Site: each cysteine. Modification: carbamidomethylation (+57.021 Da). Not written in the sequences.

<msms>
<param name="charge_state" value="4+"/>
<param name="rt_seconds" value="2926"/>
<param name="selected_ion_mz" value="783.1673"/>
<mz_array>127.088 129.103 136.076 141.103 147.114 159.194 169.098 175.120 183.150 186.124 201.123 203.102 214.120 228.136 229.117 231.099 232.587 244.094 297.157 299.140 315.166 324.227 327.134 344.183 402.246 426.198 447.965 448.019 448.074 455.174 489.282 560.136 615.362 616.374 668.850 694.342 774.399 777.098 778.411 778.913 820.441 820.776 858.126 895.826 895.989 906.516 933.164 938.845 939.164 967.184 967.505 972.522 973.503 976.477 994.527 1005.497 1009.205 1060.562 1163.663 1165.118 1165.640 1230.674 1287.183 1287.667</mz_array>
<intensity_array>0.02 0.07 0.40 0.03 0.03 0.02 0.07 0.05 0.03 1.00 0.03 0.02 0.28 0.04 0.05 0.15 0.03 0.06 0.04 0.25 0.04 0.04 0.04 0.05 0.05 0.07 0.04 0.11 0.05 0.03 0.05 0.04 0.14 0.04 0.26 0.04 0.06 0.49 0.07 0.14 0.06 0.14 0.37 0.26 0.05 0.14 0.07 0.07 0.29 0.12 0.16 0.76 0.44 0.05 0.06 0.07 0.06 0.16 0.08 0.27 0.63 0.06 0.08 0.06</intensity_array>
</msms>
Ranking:
  NVTELNEPLSNEERN[Deamidated]LLSVAYKNVVGAR (possible, 45%)
  NVTELNEPLSN[Deamidated]EERNLLSVAYKNVVGAR (possible, 40%)
Source protein: 14-3-3 protein gamma (YWHAG, P61981); Protein positions: 29-56; Observed mass: 3128.640 Da
What each peak is for the leading candidate: 136.076 Imm-Y | 175.120 y1 | 186.124 a2 | 201.123 internal-VT | 203.102 internal-TE-CO | 214.120 b2 | 228.136 internal-LN | 231.099 internal-TE | 244.094 internal-NE | 297.157 b3-H2O | 315.166 b3 | 344.183 internal-TEL | 402.246 y4 | 426.198 b4-H2O | 489.282 y9 2+ | 615.362 y6 | 778.913 p-NH3 4+ | 820.441 y22 3+ | 820.776 y22 3+ iso1 | 906.516 y8 | 939.164 y25 3+ | 1060.562 y19 2+ | 1163.663 y11 | 1165.640 y21 2+ | 1287.183 y23 2+

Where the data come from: The sample material stems from Homo sapiens. The proteins underwent trypsin digestion. The data were collected using HCD fragmentation.